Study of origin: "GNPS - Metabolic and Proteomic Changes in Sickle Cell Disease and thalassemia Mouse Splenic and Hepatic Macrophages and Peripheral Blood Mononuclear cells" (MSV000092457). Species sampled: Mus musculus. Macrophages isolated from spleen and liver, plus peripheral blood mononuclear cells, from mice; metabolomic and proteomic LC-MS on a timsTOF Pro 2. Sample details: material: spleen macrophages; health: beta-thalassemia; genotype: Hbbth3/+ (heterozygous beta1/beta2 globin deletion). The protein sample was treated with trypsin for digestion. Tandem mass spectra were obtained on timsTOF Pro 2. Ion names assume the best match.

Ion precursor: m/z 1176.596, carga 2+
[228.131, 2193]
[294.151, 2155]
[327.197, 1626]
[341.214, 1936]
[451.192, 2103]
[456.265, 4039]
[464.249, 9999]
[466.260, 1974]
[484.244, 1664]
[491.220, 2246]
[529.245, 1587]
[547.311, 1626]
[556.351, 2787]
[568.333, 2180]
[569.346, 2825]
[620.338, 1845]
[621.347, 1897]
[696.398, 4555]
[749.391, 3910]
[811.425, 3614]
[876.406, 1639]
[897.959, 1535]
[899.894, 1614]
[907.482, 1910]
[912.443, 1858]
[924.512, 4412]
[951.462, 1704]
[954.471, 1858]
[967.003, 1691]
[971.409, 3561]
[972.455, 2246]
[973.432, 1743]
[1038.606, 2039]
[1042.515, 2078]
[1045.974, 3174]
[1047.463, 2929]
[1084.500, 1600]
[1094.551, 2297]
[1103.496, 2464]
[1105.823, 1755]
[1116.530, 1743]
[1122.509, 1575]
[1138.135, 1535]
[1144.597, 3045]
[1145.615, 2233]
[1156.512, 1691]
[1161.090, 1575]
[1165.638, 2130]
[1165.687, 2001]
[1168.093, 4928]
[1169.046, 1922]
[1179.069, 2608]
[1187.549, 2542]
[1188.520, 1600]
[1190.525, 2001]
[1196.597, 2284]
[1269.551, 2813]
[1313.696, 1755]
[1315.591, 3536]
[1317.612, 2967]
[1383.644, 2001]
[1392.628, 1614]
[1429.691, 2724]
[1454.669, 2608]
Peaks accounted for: 294.151 [y2 +M(+15.99)K]; 464.249 [y4 +AV]; 620.338 [y6 +GV]; 749.391 [y7 +E]; 912.443 [y8 +Y]; 1187.549 [y10 +M(+15.99)Q]; 1315.591 [y11 +Q]; 228.131 [b2 +VQ]; 341.214 [b3 +L]; 568.333 [b5 +NI]; 696.398 [b6 +Q]; 811.425 [b7 +D]; 924.512 [b8 +L]; 1165.638 [b10 +LQ]; 907.482 [b8-NH3]; 1144.597 [parent-CH4SO++]; 1168.093 [parent-NH3++]
Proposed sequence: VQLNIQDLLQM(+15.99)QYEGVAVM(+15.99)K, firm, 99%
Modified residues: oxidation on M11 and oxidation on M19
Formula: C102H170N26O33S2
Explained intensity: 36%
Bonds covered: 13 of 19
Neutral mass: 2351.177 Da
Residues the ladder does not order: V1-Q2, N4-I5, M11-Q12, G15-V16, A17-V18, M19-K20